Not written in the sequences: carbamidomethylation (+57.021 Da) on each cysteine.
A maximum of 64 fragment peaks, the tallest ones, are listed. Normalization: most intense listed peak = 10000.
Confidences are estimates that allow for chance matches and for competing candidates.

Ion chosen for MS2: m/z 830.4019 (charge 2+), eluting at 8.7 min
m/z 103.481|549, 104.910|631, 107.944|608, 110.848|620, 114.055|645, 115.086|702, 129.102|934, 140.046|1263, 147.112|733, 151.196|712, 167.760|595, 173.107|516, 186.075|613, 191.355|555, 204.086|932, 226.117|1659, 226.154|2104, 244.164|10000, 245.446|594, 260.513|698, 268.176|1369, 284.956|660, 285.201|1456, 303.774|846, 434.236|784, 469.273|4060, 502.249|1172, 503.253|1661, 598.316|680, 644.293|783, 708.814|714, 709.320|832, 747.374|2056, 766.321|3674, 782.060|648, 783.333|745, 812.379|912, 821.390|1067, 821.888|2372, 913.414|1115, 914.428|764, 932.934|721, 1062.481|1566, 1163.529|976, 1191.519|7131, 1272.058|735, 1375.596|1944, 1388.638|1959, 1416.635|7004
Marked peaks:
244.164,y2
1191.519,b10
1416.635,b12
469.273,y4
821.888,parent-NH3++
226.154,y2-H2O
747.374,b6
1388.638,a12
1375.596,y12
226.117,internal-PQ
1062.481,b9
285.201,b2
268.176,b2-NH3
913.414,y8
821.390,parent-H2O++
1163.529,a10
129.102,y1-H2O
709.320,b12++ isotope
147.112,y1
708.814,b12++
598.316,y5
Putative IDs:
* KRPYSDEGEEPQPK	90%
Modified residues: none; Precursor mass error: -0.5 ppm; Share of listed intensity explained: 68%; Bonds covered: 6 of 13; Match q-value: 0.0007; Source protein: Far upstream element-binding protein 3-like isoform X1 (LOC116290080, A0A6P8H924); Protein positions: 62-75; Observed mass: 1658.789 Da; Residues the ladder does not order: K1-R2, P3-D6, E7-E9, P11-Q12

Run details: The biological material was derived from Actinia fragacea. The proteins had been digested by trypsin. The data come from Q Exactive HF.